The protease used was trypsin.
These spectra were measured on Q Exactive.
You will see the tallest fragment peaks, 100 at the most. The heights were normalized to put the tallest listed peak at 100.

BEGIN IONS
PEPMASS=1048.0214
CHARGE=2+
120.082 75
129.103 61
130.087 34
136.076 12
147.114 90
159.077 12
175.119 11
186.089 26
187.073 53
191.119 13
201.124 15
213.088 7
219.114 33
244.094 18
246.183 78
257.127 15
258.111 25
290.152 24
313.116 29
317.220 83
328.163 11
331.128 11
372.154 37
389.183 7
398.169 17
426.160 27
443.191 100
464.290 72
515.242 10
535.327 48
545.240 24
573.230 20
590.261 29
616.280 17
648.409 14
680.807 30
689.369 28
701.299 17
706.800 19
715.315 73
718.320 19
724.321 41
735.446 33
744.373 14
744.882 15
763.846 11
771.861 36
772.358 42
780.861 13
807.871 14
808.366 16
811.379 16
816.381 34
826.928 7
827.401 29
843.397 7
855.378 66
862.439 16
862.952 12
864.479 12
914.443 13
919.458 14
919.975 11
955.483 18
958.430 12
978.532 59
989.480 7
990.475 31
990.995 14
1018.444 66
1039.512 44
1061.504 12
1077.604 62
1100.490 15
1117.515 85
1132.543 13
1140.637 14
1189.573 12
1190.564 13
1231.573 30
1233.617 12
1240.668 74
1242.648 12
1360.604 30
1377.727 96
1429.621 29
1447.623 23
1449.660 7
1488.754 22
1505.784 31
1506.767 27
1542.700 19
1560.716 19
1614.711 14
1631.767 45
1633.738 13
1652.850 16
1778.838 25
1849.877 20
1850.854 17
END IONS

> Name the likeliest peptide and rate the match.
1. DAANAFQHYVNESLAFAVK - 99%

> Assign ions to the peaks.
120.08 [imm. F], 129.10 [y1-H2O], 130.09 [y1-NH3], 136.08 [imm. Y], 147.11 [y1], 159.08 [a2], 186.09 [int(AN)], 187.07 [b2], 191.12 [int(AF-CO)], 201.12 [int(SL)], 219.11 [int(AF)], 244.09 [int(NE)], 246.18 [y2], 257.13 [int(AAN)], 258.11 [b3], 290.15 [int(AFA)], 313.12 [int(NES-H2O)], 317.22 [y3], 328.16 [int(AANA)], 331.13 [int(NES)], 372.15 [b4], 426.16 [b5-NH3], 443.19 [b5], 464.29 [y4], 535.33 [y5], 573.23 [b6-NH3], 590.26 [b6], 616.28 [b11²⁺], 648.41 [y6], 680.81 [b12²⁺], 689.37 [y12²⁺], 701.30 [b7-NH3], 715.32 [b13-H2O²⁺], 718.32 [b7], 724.32 [b13²⁺], 735.45 [y7], 744.88 [y13-NH3²⁺], 771.86 [b14-H2O²⁺], 772.36 [b14-NH3²⁺], 780.86 [b14²⁺], 807.87 [b15-NH3²⁺], 808.37 [b15-NH3²⁺ 13C], 816.38 [b15²⁺], 826.93 [y14²⁺], 855.38 [b8], 862.44 [y15²⁺], 864.48 [y8], 978.53 [y9], 1018.44 [b9], 1039.51 [precursor-NH3²⁺], 1077.60 [y10], 1100.49 [b10-NH3], 1117.52 [b10], 1231.57 [b11], 1240.67 [y11], 1360.60 [b12], 1377.73 [y12], 1429.62 [b13-H2O], 1447.62 [b13], 1488.75 [y13-NH3], 1505.78 [y13], 1542.70 [b14-H2O], 1560.72 [b14], 1614.71 [b15-NH3], 1631.77 [b15], 1652.85 [y14], 1778.84 [b16], 1849.88 [b17]

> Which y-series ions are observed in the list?
y1, y2, y3, y4, y5, y6, y7, y8, y9, y10, y11, y12, y13, y14 and y15.

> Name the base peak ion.
Peak m/z 443.191 -> b5: the first 5 residues (DAANA), charge 1+.